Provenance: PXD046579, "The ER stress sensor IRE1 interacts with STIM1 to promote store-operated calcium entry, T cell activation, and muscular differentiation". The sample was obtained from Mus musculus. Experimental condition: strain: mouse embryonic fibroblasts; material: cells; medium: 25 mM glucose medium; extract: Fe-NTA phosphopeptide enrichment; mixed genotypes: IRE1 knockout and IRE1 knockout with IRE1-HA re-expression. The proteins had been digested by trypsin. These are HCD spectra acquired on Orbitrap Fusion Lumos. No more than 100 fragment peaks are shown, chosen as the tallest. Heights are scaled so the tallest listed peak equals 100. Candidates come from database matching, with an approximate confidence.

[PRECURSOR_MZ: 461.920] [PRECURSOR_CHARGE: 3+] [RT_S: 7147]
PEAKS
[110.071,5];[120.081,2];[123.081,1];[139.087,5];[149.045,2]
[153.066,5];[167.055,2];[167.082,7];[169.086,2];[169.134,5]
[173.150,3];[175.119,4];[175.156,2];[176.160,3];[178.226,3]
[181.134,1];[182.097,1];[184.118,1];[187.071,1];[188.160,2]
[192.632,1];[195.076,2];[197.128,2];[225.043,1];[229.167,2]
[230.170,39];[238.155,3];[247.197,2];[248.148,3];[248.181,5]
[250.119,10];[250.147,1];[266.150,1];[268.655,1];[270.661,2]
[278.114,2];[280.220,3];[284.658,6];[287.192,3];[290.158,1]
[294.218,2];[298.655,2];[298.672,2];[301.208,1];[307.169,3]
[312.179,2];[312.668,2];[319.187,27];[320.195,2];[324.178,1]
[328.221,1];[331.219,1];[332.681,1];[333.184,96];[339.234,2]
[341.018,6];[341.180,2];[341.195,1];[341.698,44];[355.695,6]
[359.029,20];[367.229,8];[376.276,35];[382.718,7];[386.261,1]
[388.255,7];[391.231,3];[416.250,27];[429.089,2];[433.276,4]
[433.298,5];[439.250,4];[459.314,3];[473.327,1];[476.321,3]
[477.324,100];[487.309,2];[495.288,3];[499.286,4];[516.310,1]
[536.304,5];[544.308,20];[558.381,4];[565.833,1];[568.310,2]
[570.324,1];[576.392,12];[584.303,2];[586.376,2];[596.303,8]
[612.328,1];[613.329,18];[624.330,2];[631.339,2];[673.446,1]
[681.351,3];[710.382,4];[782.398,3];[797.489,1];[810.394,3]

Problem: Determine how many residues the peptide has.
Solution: Peptide length = 7 residues.

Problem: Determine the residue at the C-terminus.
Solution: K, that is, lysine.

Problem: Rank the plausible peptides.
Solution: (+229.16)-WQS(+79.97)PVTK(+229.16), 99%

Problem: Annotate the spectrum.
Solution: 477.324 y2 | 230.170 cleaved tag | 376.276 y1 | 416.250 b1 | 544.308 b2 | 613.329 b3-H3PO4 | 576.392 y3 | 388.255 a1 | 710.382 b4-H3PO4 | 558.381 y3-H2O | 459.314 y2-H2O | 673.446 y4 | 516.310 a2 | 328.221 y4-H2O++

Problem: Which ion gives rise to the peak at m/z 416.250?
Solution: m/z: 416.250 | Ion: b1 | Description: the first residue (W), charge 1+

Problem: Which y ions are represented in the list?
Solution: y1, y2, y3 and y4.